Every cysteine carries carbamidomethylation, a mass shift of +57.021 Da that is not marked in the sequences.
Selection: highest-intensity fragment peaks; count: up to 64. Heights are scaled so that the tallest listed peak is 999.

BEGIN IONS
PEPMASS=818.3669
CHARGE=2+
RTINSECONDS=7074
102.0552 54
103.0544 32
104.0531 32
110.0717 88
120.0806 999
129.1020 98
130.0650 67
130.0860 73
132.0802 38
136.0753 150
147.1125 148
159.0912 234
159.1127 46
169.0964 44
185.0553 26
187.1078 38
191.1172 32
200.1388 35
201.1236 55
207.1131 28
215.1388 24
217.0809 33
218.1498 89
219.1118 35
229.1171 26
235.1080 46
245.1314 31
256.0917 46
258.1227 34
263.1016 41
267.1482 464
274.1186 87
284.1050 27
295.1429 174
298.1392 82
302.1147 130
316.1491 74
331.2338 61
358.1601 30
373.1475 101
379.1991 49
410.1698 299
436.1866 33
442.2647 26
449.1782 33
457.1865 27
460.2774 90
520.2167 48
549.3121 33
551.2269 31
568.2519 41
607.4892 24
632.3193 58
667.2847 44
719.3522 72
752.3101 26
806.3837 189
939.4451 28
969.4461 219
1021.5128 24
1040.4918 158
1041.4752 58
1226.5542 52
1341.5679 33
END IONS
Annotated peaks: 102.0552 immonium E, 120.0806 immonium F, 129.1020 y_1-H2O, 130.0860 y_1-NH3, 136.0753 immonium Y, 147.1125 y_1, 159.0912 immonium W, 200.1388 y_2-H2O, 201.1236 y_2-NH3, 207.1131 int(AY-CO), 218.1498 y_2, 235.1080 int(AY), 258.1227 int(WA), 263.1016 int(FD), 267.1482 a_2, 274.1186 int(DW-CO), 295.1429 b_2, 302.1147 int(DW), 331.2338 y_3, 358.1601 int(DEL), 373.1475 int(DWA), 410.1698 b_3, 442.2647 y_4-H2O, 449.1782 int(FDW), 460.2774 y_4, 520.2167 int(FDWA), 632.3193 y_6, 667.2847 b_5, 719.3522 y_7, 806.3837 y_8, 969.4461 y_9, 1040.4918 y_10, 1226.5542 y_11
ID: FFDWAYSSGDELAK (prob. 99%)
PTMs: none; Molecular formula: C77H102N16O24; Theoretical neutral mass: 1634.7253 Da; Precursor error: -3.7 ppm; Share of listed intensity explained: 78%; Backbone bonds with an ion: 11 of 13

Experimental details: Digest: trypsin. The instrument was Q Exactive, and the fragmentation method was HCD.